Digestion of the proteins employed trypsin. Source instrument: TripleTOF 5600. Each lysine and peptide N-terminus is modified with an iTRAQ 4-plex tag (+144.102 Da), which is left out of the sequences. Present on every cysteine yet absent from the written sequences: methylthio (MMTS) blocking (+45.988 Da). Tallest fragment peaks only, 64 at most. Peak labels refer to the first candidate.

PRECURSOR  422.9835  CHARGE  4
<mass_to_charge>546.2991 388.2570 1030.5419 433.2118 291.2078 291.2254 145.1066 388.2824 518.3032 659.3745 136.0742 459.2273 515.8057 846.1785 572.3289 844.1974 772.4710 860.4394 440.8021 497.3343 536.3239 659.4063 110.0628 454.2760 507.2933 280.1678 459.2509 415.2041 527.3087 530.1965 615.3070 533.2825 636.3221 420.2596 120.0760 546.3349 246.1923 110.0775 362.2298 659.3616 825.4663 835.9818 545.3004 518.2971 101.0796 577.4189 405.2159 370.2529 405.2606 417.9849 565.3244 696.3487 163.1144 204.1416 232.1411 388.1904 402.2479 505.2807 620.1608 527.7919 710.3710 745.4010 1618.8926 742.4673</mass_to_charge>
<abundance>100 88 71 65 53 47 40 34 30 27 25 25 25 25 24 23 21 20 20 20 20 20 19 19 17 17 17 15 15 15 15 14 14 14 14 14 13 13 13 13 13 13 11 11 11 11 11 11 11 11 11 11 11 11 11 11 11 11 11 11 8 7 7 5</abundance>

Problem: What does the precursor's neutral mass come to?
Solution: Taking the proton mass 1.00728 off the m/z and then multiplying by 4 gives 1687.905 Da.

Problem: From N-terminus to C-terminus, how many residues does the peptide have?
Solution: The peptide has 13 residues.

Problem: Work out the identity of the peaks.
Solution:
m/z 745.40: y(5)
m/z 860.44: y(6)
m/z 459.23: y(7)^2+
m/z 1030.54: y(8)
m/z 572.33: y(9)^2+
m/z 232.14: b(1)
m/z 433.21: b(3)
m/z 546.30: b(4)
m/z 659.37: b(5)
m/z 772.47: b(6)
m/z 415.20: b(3)-H2O
m/z 405.22: a(3)
m/z 518.30: a(4)
m/z 136.07: imm(Y)

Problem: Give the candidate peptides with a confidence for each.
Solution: SSNILLGDGYHPK - confident

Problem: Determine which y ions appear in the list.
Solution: y5, y6, y7, y8 and y9.